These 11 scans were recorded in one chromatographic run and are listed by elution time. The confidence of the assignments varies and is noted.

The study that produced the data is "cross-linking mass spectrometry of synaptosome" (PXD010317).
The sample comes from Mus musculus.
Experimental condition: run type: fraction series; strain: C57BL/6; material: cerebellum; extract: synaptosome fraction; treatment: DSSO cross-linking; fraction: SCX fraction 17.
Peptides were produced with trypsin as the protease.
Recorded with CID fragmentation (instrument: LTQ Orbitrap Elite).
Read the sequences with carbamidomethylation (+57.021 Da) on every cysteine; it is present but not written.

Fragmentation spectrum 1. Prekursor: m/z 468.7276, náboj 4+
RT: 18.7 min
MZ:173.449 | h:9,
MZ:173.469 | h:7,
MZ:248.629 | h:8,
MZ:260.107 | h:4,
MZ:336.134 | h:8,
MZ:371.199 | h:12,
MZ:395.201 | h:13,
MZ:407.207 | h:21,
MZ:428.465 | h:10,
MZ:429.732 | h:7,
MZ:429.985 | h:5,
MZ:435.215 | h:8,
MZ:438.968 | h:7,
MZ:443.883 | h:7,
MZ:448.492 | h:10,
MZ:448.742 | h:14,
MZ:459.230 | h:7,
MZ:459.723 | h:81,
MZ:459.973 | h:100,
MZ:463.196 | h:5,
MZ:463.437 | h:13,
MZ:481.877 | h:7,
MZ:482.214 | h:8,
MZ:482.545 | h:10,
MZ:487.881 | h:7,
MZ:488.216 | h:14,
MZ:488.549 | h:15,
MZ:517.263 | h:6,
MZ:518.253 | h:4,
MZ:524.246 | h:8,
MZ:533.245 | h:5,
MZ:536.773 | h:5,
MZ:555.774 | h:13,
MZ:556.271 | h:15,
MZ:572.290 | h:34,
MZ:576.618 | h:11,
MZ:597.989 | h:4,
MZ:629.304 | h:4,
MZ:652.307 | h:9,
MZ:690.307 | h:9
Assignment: no confident match

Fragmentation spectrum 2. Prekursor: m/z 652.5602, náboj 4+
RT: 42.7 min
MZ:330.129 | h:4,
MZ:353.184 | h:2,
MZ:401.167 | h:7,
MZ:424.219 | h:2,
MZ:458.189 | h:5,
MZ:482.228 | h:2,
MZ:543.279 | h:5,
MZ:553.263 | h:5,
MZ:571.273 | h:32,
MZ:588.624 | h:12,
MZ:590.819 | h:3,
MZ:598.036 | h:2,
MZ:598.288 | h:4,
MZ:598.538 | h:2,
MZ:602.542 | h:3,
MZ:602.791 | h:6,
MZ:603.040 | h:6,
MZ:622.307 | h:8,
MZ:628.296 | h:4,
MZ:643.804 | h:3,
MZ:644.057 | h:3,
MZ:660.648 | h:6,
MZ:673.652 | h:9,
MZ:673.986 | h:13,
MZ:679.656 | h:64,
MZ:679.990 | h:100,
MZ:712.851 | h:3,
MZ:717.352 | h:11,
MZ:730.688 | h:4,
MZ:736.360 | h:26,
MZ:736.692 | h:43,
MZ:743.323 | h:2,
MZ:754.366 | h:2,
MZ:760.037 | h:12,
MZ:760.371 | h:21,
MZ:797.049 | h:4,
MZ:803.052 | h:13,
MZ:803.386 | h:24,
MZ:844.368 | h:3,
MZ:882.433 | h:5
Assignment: unknown

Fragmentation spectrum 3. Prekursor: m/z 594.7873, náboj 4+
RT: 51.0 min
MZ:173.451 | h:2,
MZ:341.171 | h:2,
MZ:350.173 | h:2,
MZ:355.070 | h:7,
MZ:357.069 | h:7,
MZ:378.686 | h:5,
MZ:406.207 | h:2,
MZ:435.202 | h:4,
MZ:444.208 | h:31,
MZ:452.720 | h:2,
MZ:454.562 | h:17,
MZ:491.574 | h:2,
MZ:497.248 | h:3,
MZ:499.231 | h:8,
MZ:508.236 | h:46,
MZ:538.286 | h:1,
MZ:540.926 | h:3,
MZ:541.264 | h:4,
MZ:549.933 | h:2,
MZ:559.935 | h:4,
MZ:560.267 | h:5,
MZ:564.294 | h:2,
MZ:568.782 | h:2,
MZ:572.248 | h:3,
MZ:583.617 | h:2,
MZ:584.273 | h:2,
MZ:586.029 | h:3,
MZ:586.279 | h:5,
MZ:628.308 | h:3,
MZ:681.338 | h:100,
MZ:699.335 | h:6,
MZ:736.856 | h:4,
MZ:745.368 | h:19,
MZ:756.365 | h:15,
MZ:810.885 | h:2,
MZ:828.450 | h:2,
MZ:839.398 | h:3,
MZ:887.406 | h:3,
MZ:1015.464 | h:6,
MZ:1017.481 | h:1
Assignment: DRTAPSAGMQPQPSLCSSAMRK 90%
Peak assignments: {"341.171": "b7-H2O^2", "350.173": "b7^2", "378.686": "b8^2", "435.202": "b9-H2O^2", "444.208": "b9^2", "454.562": "y12^3", "497.248": "y13^3", "499.231": "b10-H2O^2", "508.236": "b10^2", "540.926": "y14^3", "541.264": "y14^3 isotope", "559.935": "y15^3", "560.267": "y10-NH3^2", "568.782": "y10^2", "572.248": "internal PSAGMQ", "583.617": "y16^3", "628.308": "b6", "681.338": "y12^2", "736.856": "y13-NH3^2", "745.368": "y13^2", "756.365": "b8", "810.885": "y14^2", "887.406": "b9", "1015.464": "b10"}

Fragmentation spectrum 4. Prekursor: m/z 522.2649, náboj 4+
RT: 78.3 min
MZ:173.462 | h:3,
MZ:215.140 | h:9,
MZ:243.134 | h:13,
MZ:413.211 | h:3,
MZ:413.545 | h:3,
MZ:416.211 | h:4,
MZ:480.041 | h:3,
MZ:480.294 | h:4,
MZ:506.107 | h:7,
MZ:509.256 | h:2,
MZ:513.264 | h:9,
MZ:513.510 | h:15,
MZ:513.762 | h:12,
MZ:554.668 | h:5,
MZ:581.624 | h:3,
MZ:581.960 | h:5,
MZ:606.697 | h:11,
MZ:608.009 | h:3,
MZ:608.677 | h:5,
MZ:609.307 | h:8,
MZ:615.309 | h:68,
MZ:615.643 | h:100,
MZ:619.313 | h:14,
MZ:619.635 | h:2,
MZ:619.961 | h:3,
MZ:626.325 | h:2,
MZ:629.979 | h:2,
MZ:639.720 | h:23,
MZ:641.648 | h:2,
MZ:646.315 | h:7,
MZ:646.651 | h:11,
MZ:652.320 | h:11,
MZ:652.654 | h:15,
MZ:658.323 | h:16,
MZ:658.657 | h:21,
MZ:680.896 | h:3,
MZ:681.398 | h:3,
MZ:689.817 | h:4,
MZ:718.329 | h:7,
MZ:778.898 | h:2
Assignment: VQVAQDHAPAEFYLQVDR 30% or something else 70%
Peak assignments: {"416.211": "b8-H2O^2", "509.256": "b10^2", "619.313": "y10^2", "646.315": "y11-NH3^2"}

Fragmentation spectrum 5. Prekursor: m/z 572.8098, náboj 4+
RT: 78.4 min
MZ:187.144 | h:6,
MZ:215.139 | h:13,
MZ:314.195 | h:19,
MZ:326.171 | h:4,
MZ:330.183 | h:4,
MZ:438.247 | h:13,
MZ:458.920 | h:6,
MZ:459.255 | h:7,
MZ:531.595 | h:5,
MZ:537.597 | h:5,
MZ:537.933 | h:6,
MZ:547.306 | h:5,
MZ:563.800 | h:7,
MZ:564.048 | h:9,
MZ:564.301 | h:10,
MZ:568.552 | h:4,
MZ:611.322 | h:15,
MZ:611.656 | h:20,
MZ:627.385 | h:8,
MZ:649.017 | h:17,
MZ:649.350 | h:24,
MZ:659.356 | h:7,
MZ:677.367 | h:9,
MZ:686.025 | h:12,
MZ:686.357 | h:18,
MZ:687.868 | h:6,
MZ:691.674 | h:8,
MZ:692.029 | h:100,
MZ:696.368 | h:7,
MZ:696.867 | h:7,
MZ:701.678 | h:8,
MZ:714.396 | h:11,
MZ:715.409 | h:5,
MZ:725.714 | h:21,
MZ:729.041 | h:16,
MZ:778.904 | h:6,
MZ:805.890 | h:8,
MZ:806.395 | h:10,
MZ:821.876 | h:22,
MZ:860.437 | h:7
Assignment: none found

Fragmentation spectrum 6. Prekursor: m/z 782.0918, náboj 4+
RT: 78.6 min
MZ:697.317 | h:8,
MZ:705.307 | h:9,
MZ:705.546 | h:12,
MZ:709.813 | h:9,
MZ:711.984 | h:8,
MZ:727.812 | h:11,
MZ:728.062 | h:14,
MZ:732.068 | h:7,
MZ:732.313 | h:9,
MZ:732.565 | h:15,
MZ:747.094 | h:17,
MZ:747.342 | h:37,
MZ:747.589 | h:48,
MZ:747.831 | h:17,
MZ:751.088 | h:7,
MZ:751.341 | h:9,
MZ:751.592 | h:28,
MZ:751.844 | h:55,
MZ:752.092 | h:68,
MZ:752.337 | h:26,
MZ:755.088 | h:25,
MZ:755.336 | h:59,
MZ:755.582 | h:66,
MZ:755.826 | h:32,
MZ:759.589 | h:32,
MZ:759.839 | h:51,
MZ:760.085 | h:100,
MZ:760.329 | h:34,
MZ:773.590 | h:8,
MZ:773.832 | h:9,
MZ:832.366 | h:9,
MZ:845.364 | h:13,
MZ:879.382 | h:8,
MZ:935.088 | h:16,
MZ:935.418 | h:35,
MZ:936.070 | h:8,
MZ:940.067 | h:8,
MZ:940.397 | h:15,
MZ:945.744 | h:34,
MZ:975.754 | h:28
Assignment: no confident match

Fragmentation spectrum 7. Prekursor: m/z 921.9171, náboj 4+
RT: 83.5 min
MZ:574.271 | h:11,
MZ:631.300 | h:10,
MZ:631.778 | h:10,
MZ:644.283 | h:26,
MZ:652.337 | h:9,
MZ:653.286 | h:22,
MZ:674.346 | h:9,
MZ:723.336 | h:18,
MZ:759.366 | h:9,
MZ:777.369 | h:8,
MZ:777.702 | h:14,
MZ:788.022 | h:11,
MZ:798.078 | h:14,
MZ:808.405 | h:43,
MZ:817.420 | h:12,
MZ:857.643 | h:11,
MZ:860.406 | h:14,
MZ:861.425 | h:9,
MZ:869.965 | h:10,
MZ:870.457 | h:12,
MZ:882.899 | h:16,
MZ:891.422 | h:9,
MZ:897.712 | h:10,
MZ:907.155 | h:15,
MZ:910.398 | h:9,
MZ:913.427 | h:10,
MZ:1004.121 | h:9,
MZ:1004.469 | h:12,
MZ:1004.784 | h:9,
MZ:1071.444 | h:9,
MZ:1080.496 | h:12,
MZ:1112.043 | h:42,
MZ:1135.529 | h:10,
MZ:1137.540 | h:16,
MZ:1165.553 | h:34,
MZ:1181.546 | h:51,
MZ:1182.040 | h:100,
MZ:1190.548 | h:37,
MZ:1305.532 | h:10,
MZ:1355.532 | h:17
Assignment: unidentified

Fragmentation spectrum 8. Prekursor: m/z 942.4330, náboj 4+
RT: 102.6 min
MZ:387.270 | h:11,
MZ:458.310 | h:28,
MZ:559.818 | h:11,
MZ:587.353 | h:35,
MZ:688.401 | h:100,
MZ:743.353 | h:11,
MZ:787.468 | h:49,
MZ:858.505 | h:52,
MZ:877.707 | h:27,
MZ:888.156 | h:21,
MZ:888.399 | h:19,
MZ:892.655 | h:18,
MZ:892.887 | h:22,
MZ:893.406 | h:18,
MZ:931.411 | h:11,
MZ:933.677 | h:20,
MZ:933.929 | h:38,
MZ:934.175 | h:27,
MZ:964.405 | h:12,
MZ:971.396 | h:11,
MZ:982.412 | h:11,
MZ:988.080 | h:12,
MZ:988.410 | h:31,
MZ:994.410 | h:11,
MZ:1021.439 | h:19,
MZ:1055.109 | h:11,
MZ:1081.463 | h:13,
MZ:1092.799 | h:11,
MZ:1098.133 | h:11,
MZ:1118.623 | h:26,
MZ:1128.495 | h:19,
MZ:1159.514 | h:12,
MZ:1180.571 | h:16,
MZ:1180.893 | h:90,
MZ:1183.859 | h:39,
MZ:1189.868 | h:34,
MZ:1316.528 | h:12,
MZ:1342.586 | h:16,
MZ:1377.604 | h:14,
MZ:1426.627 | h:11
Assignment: no reliable match

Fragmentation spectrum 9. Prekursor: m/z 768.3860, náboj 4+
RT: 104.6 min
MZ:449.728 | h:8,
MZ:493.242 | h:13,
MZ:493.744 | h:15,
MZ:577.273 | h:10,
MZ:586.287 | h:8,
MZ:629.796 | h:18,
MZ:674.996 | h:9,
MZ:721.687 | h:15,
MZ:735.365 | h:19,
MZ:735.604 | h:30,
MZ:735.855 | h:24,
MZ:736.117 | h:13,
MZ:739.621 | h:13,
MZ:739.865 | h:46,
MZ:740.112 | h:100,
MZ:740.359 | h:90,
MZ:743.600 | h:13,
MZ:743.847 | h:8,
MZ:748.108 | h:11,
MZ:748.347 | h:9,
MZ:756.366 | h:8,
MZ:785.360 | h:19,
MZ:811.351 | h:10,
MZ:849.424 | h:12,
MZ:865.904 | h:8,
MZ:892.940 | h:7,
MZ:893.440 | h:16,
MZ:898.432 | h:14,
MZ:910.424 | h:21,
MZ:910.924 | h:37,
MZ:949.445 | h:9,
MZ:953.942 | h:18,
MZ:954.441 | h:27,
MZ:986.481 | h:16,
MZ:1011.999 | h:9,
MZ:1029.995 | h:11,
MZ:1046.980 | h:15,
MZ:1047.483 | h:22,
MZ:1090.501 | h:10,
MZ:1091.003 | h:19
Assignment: no confident match

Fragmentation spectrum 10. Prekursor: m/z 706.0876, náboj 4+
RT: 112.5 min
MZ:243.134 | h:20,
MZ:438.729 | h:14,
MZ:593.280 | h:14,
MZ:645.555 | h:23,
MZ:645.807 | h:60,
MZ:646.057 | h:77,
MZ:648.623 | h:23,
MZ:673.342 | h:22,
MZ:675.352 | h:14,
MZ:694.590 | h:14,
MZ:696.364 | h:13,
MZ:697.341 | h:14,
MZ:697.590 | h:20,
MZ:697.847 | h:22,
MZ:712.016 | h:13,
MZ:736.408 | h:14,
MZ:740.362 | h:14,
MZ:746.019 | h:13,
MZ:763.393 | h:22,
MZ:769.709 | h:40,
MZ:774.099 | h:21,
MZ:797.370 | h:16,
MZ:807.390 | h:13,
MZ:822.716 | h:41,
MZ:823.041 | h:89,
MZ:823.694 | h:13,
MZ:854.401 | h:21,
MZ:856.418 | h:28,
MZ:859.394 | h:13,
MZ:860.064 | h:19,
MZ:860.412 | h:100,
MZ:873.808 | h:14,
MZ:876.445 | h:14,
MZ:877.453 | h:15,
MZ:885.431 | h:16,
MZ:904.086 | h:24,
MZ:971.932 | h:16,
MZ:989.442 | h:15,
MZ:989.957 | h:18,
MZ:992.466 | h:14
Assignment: unknown

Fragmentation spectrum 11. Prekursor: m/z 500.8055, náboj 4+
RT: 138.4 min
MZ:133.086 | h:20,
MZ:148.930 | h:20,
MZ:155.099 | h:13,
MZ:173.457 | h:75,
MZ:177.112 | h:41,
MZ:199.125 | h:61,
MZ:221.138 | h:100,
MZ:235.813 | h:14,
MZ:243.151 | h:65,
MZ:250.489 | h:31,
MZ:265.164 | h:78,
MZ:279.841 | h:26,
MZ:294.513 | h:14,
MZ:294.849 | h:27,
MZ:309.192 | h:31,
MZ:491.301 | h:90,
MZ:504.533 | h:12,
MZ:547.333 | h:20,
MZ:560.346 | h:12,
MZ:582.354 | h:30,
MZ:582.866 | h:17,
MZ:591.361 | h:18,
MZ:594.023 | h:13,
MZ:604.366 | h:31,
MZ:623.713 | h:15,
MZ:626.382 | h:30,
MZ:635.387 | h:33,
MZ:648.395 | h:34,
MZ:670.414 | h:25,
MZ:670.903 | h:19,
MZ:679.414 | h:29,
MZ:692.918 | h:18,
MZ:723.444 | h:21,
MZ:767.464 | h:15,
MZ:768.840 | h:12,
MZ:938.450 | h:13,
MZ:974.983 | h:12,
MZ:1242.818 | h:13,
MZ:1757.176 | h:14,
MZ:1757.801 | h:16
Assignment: no reliable match